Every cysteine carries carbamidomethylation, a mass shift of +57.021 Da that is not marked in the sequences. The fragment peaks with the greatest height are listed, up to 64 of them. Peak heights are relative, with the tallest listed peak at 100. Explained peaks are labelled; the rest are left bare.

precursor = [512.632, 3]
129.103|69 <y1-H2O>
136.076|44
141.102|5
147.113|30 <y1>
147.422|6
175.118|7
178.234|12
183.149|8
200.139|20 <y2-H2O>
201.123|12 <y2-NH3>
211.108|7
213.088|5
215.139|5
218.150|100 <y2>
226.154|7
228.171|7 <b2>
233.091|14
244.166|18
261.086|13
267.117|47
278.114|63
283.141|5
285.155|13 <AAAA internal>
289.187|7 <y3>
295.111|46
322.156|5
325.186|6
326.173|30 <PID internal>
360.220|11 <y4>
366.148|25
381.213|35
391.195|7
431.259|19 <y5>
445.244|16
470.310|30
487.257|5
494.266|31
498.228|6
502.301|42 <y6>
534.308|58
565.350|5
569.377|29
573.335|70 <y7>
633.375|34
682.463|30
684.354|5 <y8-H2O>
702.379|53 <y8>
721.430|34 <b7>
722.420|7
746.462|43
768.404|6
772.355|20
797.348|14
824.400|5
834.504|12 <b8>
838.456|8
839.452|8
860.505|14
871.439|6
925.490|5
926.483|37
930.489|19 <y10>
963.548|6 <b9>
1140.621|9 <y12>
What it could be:
- VKPAPIDLEAAAAAAK (almost certain, 99%)
Calculated monoisotopic mass: 1534.8719 Da | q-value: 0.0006 | From protein: serine--tRNA ligase (LOC113505465, A0A7E5WV00) | Termini: one end was not made by the enzyme | Order taken from the database: V1-K2, P3-A4, P5-I6

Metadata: Species in the dataset: Spodoptera frugiperda and Trichoplusia ni. Conditions of this sample: strain: High Five; material: cells; extract: tryptic peptides, high pH reversed-phase prefractionated; method: MaxQuant Andromeda peak list, HCD FTMS. Proteins were cut into peptides with trypsin. Fragments with a clear isotope pattern were recalculated as singly charged ions.